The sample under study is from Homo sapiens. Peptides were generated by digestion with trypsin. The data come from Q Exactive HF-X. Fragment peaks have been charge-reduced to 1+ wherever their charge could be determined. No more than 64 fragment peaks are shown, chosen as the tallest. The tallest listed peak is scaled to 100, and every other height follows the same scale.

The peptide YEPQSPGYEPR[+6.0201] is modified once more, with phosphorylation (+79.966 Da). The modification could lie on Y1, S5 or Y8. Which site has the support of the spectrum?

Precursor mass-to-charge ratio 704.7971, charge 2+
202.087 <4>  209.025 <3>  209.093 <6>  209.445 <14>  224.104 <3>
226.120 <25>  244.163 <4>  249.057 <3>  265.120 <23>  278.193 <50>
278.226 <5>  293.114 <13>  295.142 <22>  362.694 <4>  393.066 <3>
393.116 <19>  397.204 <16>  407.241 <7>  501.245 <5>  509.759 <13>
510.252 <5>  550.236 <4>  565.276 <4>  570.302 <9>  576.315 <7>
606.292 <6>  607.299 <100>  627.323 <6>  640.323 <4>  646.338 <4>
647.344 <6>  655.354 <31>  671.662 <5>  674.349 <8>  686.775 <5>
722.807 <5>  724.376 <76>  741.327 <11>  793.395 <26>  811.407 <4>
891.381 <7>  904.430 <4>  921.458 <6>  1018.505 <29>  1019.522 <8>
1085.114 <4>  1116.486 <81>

For y4 at 570.302, y5 at 627.323 and y6 at 724.376, S5 gives a match and placement on Y8 gives none. b2 at 293.114, y7 at 891.381 and y9 at 1116.486 can be matched with the modification on S5, but not with it on Y1. With the modification at S5, the peptide reads YEPQS[+79.9663]PGYEPR[+6.0201].

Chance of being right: 0.99
Labelled peaks: 226.120 int(PQ); 265.120 a2; 278.193 y2; 293.114 b2; 362.694 y6(2+); 393.116 int(PQS[+79.9663]); 397.204 y7-98(2+); 407.241 y3; 509.759 y9-98(2+); 510.252 y9-98(2+) iso1; 550.236 y9-17(2+); 570.302 y4; 627.323 y5; 724.376 y6; 741.327 b7-98; 793.395 y7-98; 891.381 y7; 921.458 y8-98; 1018.505 y9-98; 1019.522 y9-98 iso1; 1116.486 y9